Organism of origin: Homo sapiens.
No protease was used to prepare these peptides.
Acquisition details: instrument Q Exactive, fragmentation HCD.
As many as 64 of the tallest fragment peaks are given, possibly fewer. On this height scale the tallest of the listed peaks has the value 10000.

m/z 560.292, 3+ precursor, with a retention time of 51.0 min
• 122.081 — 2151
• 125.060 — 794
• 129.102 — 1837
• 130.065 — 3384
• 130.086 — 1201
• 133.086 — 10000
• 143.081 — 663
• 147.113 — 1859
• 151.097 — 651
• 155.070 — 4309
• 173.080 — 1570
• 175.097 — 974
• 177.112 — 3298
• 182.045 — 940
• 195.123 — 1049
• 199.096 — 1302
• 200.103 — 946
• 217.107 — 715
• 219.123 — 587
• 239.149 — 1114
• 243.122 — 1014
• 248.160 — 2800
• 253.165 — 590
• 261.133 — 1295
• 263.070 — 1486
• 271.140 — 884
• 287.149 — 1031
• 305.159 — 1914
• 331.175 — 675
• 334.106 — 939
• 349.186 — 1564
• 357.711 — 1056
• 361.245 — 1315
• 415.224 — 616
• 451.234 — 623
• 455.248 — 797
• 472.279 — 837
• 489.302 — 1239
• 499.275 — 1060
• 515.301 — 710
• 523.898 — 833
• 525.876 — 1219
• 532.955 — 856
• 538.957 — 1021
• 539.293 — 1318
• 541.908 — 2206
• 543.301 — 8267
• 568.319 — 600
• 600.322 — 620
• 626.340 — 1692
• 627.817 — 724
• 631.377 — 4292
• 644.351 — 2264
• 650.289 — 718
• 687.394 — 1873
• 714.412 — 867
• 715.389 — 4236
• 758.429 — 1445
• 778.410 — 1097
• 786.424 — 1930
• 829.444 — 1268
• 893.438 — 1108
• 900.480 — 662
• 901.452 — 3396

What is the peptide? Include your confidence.
LRSWTAADM(ox)AAQITK - firm, 99%

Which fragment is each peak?
129.102 y1-H2O | 130.086 y1-NH3 | 147.113 y1 | 248.160 y2 | 253.165 b2-NH3 | 271.140 AAQ internal | 334.106 ADM(ox) internal | 361.245 y3 | 451.234 b8^2+ | 472.279 y4-NH3 | 489.302 y4 | 538.957 precursor-CH4SO^3+ | 539.293 precursor-CH4SO^3+ 13C | 543.301 b4 | 626.340 b5-H2O | 631.377 y6 | 644.351 b5 | 687.394 a6 | 714.412 y7-CH4SO | 715.389 b6 | 758.429 a7 | 778.410 y7 | 786.424 b7 | 829.444 y8-CH4SO | 893.438 y8 | 900.480 y9-CH4SO | 901.452 b8

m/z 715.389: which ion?
Peak m/z 715.389 -> b6: the first 6 residues (LRSWTA), charge 1+.

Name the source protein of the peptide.
HLA class I histocompatibility antigen, A alpha chain (HLA-A, P04439), residues 154 to 168; it is shared, with other genes numbering 1.

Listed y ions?
y1, y2, y3, y4, y6, y7 and y8.

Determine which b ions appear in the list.
b4, b5, b6, b7 and b8.